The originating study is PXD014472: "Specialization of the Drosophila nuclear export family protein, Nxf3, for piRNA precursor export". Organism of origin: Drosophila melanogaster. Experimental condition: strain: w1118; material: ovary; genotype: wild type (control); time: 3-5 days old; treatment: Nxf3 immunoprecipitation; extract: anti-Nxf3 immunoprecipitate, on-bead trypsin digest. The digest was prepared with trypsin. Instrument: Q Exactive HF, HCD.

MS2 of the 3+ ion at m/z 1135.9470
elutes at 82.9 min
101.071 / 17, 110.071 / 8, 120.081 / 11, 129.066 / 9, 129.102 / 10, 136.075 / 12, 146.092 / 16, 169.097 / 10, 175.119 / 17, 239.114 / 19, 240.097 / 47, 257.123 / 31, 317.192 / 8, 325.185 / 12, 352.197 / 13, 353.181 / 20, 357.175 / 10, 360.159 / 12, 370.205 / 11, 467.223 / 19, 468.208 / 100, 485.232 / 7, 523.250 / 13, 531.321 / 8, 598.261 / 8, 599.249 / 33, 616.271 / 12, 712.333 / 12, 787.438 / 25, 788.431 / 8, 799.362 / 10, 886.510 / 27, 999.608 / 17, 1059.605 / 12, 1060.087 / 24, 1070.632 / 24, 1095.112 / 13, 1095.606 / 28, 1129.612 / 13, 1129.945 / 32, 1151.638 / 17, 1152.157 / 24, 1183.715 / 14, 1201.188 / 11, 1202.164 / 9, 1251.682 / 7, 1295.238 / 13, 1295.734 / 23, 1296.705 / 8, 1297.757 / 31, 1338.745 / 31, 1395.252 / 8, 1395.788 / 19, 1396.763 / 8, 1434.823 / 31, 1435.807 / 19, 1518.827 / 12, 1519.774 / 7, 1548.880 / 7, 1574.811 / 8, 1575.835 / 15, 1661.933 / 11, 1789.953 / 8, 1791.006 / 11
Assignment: QQLDMLSSTVIASQLQNLHNLAIVQQTLAAR as its M+1 isotope, more likely than not, 70% / QQLDMLSSTVIASQLQ[Deamidated]NLHNLAIVQQTLAAR, less likely, 5% / QQLDMLSSTVIASQLQN[Deamidated]LHNLAIVQQTLAAR, less likely, 5%
Assigned peaks, taking the likeliest candidate:
- b4-NH3, 468.21
- b2-NH3, 240.10
- b5-NH3, 599.25
- precursor-NH3^3+, 1129.95
- b2, 257.12
- y12, 1297.76
- y13, 1434.82
- y25^2+, 1338.75
- y20^2+ M+1, 1095.61
- y8, 886.51
- y7, 787.44
- y10, 1070.63
- y24^2+ M+1, 1295.73
- b3-NH3, 353.18
- b2-H2O, 239.11
- b4-H2O, 467.22
- y9, 999.61
- y21^2+, 1151.64
- a1, 101.07
- y1, 175.12
- y11, 1183.72
- precursor-H2O^3+, 1129.61
- b3-H2O, 352.20
- y24^2+, 1295.24
- y20^2+, 1095.11
- b6-NH3, 712.33
- b5, 616.27
- internal LDM, 360.16
- y19^2+, 1059.61
- y15, 1661.93
- b3, 370.21
- y22^2+, 1201.19
- internal QLD, 357.18
- b7-NH3, 799.36
- y5, 531.32
- b5-H2O, 598.26
- H immonium, 110.07
- y3, 317.19
- b4, 485.23